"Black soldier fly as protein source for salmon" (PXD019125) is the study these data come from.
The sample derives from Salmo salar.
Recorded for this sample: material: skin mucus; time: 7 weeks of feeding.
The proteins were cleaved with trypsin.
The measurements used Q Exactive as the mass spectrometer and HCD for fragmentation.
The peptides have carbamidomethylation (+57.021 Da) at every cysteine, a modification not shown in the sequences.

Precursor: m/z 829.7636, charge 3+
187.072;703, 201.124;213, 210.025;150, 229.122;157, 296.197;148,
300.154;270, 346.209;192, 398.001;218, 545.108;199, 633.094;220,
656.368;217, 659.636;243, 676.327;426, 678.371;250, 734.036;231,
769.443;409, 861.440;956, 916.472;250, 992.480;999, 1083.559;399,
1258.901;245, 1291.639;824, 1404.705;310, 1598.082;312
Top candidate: GELKDLLNAELGEIMGKNTDQAK
Match probability: 90%
Mods: none
Molecular formula: C105H179N29O38S
Mass error: +0.1 ppm
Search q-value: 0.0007
Source protein: Protein S100 (S10I, B5XFM7)
Protein positions: 31-53
Marked peaks: 992.480: y9; 861.440: y8; 1291.639: y12; 187.072: b2; 676.327: y6; 769.443: b7; 1083.559: b10; 1404.705: y13; 300.154: b3; 916.472: y17²⁺; 656.368: b6; 201.124: y2-NH3; 346.209: y3